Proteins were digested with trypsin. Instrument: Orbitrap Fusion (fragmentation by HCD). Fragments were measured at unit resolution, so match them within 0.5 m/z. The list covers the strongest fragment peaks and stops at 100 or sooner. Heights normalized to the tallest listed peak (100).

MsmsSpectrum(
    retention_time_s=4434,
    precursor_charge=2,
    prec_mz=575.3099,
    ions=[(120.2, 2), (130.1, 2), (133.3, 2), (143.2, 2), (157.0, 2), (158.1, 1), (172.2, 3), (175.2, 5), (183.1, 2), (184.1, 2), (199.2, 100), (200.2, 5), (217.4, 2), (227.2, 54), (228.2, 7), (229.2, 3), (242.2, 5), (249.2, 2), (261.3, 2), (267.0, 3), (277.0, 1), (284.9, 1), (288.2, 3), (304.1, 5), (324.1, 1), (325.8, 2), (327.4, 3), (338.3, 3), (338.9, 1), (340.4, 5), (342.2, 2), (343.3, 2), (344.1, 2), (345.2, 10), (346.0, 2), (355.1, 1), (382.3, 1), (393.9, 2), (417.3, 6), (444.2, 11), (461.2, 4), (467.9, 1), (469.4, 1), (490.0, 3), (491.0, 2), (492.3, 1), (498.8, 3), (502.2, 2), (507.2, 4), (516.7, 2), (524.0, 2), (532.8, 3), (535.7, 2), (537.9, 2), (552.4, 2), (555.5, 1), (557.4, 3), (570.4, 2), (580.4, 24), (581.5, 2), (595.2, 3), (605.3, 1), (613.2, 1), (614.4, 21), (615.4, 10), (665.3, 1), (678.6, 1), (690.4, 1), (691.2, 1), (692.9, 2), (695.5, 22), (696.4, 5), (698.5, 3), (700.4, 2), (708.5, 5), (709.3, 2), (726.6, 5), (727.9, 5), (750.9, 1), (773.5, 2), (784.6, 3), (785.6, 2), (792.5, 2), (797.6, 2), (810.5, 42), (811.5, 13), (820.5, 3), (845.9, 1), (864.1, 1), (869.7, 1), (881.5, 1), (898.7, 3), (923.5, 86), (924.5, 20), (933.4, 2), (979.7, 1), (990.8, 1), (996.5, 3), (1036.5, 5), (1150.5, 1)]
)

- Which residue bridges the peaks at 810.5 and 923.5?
  The separation is 113.0, consistent with leucine or isoleucine (L/I) at residue mass 113.1.

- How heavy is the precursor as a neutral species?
  The value is 1148.605 Da, the product of (m/z − 1.00728) and 2.

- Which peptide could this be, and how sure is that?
  LLLDDYLER
How sure: 99%

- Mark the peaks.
  175.2 = y1; 304.1 = y2; 417.3 = y3; 580.4 = y4; 695.5 = y5; 810.5 = y6; 923.5 = y7; 1036.5 = y8; 227.2 = b2; 340.4 = b3; 199.2 = a2; 581.5 = y4 13C; 696.4 = y5 13C; 811.5 = y6 13C; 924.5 = y7 13C

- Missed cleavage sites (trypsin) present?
  Missed cleavages: none.

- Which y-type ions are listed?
  y1, y2, y3, y4, y5, y6, y7 and y8.